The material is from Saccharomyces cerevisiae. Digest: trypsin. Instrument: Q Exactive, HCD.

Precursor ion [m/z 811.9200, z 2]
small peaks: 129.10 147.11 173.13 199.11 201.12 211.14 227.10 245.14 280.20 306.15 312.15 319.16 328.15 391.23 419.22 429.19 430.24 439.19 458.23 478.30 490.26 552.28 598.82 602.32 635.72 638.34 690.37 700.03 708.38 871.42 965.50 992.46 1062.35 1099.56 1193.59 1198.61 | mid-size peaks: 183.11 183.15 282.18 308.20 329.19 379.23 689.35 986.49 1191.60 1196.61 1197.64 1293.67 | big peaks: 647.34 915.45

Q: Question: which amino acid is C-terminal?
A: Arginine, symbol R.

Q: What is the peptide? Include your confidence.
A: VTEPPIAPESATTPGR [near certain, 99%]

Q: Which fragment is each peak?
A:
y3: 329.19
y4: 430.24
y6: 602.32
y7: 689.35
y9: 915.45
y9++: 458.23
y10: 986.49
y11: 1099.56
y12: 1196.61
y12++: 598.82
y13: 1293.67
y13++: 647.34
b2: 201.12
b7: 708.38
b12: 1193.59
y13-H2O++: 638.34
b2-H2O: 183.11
b3-H2O: 312.15
b7-H2O: 690.37
a2: 173.13
internal PI-CO: 183.15
internal TP: 199.11
internal PI: 211.14
internal EP: 227.10
internal PIA: 282.18
internal PPI: 308.20
internal TEP: 328.15
internal PPIA: 379.23

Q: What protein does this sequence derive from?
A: UV excision repair protein RAD23 (RAD23, P32628), residues 82 to 97.

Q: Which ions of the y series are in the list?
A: y3, y4, y6, y7, y9, y10, y11, y12 and y13.

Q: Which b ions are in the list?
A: b2, b7 and b12.